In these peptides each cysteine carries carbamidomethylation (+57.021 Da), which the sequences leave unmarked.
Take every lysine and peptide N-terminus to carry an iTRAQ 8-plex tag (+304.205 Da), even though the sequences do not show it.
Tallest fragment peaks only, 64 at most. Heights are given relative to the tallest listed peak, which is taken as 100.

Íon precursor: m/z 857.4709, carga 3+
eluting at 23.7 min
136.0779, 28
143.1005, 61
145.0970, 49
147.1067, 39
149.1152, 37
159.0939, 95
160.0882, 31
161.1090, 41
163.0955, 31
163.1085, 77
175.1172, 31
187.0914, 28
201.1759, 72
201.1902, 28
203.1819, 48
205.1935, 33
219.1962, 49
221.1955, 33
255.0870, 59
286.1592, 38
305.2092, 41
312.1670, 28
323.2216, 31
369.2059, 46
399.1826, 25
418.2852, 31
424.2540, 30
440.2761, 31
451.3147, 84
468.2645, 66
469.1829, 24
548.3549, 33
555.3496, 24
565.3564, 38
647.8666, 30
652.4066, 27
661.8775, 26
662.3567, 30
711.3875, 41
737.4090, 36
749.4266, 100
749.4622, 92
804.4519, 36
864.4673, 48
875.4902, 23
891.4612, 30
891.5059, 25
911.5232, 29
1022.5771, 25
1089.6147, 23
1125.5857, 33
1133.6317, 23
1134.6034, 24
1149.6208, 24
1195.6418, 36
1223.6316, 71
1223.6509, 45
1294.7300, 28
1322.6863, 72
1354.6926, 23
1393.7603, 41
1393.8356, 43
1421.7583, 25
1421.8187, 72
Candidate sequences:
1. YGPNRPYAVVWVDPSNK (90%)
Monoisotopic mass: 2569.3903 Da | Mass error: +0.2 ppm | Precursor neutral mass: 2569.391 Da | Residues whose order the peaks leave open: G2-A8, W11-V12, P14-S15
Annotation:
136.0779, 28 = immonium Y
143.1005, 61 = ?
145.0970, 49 = ?
147.1067, 39 = ?
149.1152, 37 = ?
159.0939, 95 = immonium W
160.0882, 31 = ?
161.1090, 41 = ?
163.0955, 31 = ?
163.1085, 77 = ?
175.1172, 31 = ?
187.0914, 28 = ?
201.1759, 72 = ?
201.1902, 28 = ?
203.1819, 48 = ?
205.1935, 33 = ?
219.1962, 49 = ?
221.1955, 33 = ?
255.0870, 59 = ?
286.1592, 38 = ?
305.2092, 41 = whole tag
312.1670, 28 = ?
323.2216, 31 = ?
369.2059, 46 = ?
399.1826, 25 = ?
418.2852, 31 = ?
424.2540, 30 = ?
440.2761, 31 = a1
451.3147, 84 = y1
468.2645, 66 = b1
469.1829, 24 = ?
548.3549, 33 = ?
555.3496, 24 = ?
565.3564, 38 = y2
647.8666, 30 = ?
652.4066, 27 = ?
661.8775, 26 = ?
662.3567, 30 = ?
711.3875, 41 = b10^2
737.4090, 36 = ?
749.4266, 100 = y4
749.4622, 92 = ?
804.4519, 36 = ?
864.4673, 48 = y5
875.4902, 23 = ?
891.4612, 30 = ?
891.5059, 25 = ?
911.5232, 29 = ?
1022.5771, 25 = ?
1089.6147, 23 = ?
1125.5857, 33 = ?
1133.6317, 23 = ?
1134.6034, 24 = b7-H2O
1149.6208, 24 = y7
1195.6418, 36 = a8
1223.6316, 71 = ?
1223.6509, 45 = b8
1294.7300, 28 = ?
1322.6863, 72 = b9
1354.6926, 23 = ?
1393.7603, 41 = ?
1393.8356, 43 = ?
1421.7583, 25 = b10
1421.8187, 72 = ?

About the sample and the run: The biological material was derived from Arachis hypogaea. Conditions of this sample: run type: fraction series; material: shell; extract: high-pH reversed-phase peptide fraction; itraq channels: mixed treatment conditions. The digestion used trypsin. The instrument used was TripleTOF 5600.